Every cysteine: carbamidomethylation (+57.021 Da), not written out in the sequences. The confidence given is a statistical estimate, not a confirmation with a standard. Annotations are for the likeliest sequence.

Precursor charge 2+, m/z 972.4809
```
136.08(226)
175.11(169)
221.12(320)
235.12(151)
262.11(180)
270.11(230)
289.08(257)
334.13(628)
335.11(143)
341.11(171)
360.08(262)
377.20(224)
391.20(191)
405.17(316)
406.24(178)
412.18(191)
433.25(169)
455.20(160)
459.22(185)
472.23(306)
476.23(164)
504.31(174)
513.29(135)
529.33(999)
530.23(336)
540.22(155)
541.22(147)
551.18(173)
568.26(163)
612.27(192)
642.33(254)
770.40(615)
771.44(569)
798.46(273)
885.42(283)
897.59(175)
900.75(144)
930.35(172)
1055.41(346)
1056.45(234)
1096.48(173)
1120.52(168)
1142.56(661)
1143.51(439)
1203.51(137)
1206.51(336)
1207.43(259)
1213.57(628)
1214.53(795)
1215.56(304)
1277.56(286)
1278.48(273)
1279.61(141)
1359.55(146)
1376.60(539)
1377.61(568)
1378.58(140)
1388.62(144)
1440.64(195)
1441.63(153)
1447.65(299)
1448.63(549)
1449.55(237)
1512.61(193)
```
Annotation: {"529.33": "y5", "334.13": "b3", "770.40": "y7", "530.23": "y5 M+1", "1206.51": "y11", "221.12": "b2", "405.17": "a4", "472.23": "y4", "1277.56": "y12", "885.42": "y8", "1278.48": "y12 M+1", "1207.43": "y11 M+1", "642.33": "y6", "1440.64": "y13", "262.11": "y2", "504.31": "b5", "175.11": "y1", "433.25": "b4", "476.23": "a5", "455.20": "y4-NH3", "1441.63": "y13 M+1"}
Likeliest peptide: YGLVAYASSM(+15.99)DQIGPLSR - firm
Mods: oxidation on M10; Formula: C85H134N22O28S; Theoretical neutral mass: 1942.9459 Da; Explained intensity: 36%; Bonds covered: 13 of 17; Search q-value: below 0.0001; Species: Trichodesmium erythraeum; Residues the ladder does not order: Y1-G2, S8-M10, P15-L16

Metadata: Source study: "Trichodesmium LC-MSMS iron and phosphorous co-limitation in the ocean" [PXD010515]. organism=Trichodesmium erythraeum IMS101. Experimental condition: strain: IMS101. Enzymatic digestion was performed using trypsin. Analysis was carried out on Orbitrap Fusion. Fragment tolerance: 0.5 m/z.